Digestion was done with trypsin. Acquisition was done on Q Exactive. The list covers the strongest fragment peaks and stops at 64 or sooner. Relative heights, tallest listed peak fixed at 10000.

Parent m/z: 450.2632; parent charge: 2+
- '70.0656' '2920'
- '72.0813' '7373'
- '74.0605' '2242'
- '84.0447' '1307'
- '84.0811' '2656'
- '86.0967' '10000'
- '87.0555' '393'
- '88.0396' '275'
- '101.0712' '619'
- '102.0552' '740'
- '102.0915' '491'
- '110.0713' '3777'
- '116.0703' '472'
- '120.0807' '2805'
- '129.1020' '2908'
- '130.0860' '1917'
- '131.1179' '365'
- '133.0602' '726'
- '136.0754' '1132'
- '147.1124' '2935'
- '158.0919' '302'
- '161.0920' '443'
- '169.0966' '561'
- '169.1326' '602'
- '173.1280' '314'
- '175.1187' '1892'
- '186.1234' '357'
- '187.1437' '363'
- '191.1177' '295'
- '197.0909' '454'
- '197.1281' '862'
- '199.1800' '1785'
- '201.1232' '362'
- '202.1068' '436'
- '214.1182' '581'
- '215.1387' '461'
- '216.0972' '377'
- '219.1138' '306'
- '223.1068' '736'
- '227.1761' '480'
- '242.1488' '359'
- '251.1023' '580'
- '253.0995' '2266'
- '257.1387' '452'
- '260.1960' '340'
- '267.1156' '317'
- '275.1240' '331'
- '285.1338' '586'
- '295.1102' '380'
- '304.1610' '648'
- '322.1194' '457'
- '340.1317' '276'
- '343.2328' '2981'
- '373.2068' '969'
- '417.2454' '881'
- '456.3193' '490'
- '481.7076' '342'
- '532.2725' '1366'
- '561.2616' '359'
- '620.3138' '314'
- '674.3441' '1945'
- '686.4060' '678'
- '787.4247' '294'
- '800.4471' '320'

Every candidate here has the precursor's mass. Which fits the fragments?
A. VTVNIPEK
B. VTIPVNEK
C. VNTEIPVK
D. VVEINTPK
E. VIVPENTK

VNTEIPVK, option C. Matched b and y ions by option: 4 for A, 3 for B, 6 for C, 2 for D and 2 for E.

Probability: 0.99
Fragment annotation:
147.1124 → y_1
343.2328 → y_3
456.3193 → y_4
686.4060 → y_6
800.4471 → y_7
214.1182 → b_2
129.1020 → y_1-H2O
130.0860 → y_1-NH3
197.0909 → b_2-NH3
186.1234 → a_2
169.1326 → internal-PV-CO
197.1281 → internal-PV
216.0972 → internal-NT
70.0656 → P immonium
72.0813 → V immonium
74.0605 → T immonium
84.0447 → E-H2O immonium
84.0811 → K-NH3 immonium
86.0967 → L/I immonium
87.0555 → N immonium
102.0552 → E immonium